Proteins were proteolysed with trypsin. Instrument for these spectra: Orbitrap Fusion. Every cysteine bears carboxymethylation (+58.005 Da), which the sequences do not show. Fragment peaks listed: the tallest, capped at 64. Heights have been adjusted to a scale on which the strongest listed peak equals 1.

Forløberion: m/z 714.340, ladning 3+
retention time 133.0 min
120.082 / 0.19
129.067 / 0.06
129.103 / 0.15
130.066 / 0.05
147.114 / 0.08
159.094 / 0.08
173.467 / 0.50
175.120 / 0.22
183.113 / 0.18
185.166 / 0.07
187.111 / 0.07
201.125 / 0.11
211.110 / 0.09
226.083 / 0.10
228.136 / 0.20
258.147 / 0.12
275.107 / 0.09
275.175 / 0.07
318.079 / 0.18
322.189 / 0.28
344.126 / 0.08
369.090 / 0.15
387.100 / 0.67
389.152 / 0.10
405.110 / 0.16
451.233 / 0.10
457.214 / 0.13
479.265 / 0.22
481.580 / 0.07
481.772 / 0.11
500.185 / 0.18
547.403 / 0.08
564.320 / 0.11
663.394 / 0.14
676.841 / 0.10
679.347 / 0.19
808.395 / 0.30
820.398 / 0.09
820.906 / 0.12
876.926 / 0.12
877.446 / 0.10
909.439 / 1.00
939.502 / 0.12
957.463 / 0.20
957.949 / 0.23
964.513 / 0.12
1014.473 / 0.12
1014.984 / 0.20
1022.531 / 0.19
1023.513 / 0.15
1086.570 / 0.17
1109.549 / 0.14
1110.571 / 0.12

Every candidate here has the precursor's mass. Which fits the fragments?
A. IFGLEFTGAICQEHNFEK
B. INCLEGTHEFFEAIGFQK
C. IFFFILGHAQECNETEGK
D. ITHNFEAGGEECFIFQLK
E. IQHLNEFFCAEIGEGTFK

B, which is INCLEGTHEFFEAIGFQK. Matched ions (b and y): 2 for A, 11 for B, 2 for C, 2 for D and 2 for E.

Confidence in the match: very high
Fragment matches:
120.082 → imm F
129.103 → y1-H2O
147.114 → y1
211.110 → b2-NH3
228.136 → b2
258.147 → y2-NH3
275.175 → y2
389.152 → b3
479.265 → y4
663.394 → y6
676.841 → y11++
820.398 → y14++
820.906 → y14++ isotope
939.502 → y8
1014.473 → y17++
1086.570 → y9